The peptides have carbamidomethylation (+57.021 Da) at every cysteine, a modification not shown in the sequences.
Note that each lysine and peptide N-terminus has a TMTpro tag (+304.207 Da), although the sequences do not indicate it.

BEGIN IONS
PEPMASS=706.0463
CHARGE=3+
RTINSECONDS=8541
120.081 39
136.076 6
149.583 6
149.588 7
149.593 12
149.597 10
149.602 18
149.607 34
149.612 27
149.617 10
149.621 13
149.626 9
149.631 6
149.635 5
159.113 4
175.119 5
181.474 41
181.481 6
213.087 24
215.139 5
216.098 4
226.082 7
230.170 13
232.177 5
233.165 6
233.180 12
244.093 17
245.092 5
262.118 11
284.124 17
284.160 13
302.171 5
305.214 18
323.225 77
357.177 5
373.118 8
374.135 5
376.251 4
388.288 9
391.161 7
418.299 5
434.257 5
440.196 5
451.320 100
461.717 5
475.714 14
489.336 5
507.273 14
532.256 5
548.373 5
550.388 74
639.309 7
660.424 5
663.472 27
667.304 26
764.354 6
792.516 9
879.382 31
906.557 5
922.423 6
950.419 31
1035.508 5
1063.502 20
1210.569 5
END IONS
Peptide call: DSCPDALFNELVK
P(correct): 0.99
Modifications: only the fixed ones; Elemental formula: C81[13C]14H152N18[15N]4O29S; Theoretical neutral mass: 2115.1167 Da; Error: +0.2 ppm; Share of listed intensity explained: 55%; Bond coverage: 11 of 12; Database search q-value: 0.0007; Taxon: Homo sapiens; Residues whose order the peaks leave open: D1-S2
Ion assignments:
* 451.32 = y(1)
* 550.39 = y(2)
* 663.47 = y(3)
* 792.52 = y(4)
* 906.56 = y(5)
* 507.27 = b(2)
* 667.30 = b(3)
* 764.35 = b(4)
* 879.38 = b(5)
* 950.42 = b(6)
* 1063.50 = b(7)
* 1210.57 = b(8)
* 639.31 = a(3)
* 922.42 = a(6)
* 1035.51 = a(7)
* 213.09 = internal PD
* 216.10 = internal NE-CO
* 226.08 = internal NE-H2O
* 244.09 = internal NE
* 262.12 = internal FN
* 284.12 = internal PDA
* 357.18 = internal NEL
* 373.12 = internal CPD
* 391.16 = internal FNE
* 120.08 = Imm-F
* 305.21 = intact tag

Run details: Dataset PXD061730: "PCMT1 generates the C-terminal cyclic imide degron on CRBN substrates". Species in the dataset: Homo sapiens and Mus musculus. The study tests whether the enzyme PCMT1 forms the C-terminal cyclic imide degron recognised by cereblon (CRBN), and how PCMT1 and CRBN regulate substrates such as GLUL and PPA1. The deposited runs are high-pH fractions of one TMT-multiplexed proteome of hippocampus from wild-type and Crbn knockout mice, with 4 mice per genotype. Sample conditions: run type: fraction series; material: hippocampus; tmt channels: wild type and Crbn knockout mice (4 each); fraction: 4. The proteins underwent trypsin digestion. Peptides were fragmented with HCD and the spectra were recorded on Orbitrap Eclipse.